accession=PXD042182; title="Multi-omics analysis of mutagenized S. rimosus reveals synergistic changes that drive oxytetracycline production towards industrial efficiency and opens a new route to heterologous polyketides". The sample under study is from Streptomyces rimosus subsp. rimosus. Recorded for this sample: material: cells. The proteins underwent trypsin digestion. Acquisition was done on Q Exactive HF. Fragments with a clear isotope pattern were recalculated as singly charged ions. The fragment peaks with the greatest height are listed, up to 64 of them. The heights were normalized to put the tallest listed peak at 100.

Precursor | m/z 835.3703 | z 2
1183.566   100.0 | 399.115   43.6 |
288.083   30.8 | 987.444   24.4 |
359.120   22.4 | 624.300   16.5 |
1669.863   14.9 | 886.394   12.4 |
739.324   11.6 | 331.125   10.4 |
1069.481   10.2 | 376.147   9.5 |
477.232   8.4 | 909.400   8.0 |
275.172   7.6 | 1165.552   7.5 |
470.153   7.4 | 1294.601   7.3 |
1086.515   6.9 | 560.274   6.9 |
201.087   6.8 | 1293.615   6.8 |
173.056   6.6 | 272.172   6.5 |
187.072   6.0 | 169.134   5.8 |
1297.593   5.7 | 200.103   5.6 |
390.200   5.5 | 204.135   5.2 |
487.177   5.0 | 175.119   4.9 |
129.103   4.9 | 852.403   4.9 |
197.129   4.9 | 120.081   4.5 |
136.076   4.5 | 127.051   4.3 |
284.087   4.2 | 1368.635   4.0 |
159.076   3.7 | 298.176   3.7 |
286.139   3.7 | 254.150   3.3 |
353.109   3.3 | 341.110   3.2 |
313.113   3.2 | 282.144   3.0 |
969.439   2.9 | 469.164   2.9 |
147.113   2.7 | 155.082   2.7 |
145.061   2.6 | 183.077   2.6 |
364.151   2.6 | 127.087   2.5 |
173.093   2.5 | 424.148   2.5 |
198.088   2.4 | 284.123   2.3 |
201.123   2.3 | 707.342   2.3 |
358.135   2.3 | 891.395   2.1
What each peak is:
147.113,y1
204.135,y2
275.172,y3
390.200,y4
477.232,y5
624.300,y6
739.324,y7
886.394,y8
987.444,y9
1086.515,y10
1183.566,y11
173.056,b2
288.083,b3
359.120,b4
487.177,b5
129.103,y1-H2O
969.439,y9-H2O
1069.481,y10-NH3
1165.552,y11-H2O
1293.615,y12-H2O
1294.601,y12-NH3
341.110,b4-H2O
469.164,b5-H2O
470.153,b5-NH3
145.061,a2
331.125,a4
159.076,internal DA-CO
169.134,internal PV-CO
187.072,internal DA
197.129,internal PV
200.103,internal AQ
201.123,internal VT
298.176,internal PVT
364.151,internal TFD
560.274,internal PVTFD
707.342,internal PVTFDF
120.081,F immonium
Leading candidate: N[+0.9840]GDAQPVTFDFSDAGK (prob. 98%)
Modified residues: deamidation on N1 | Calculated monoisotopic mass: 1668.7267 Da | Intensity explained: 70% | Bonds covered: 14 of 15 | Protein match: DUF461 domain-containing protein (SRIMR7_16380, A0ABY3Z0F2) | Residues: 135-150 | Taxon: Streptomyces rimosus | Neutral mass: 1668.726 Da | Order not shown by the fragments: N1-G2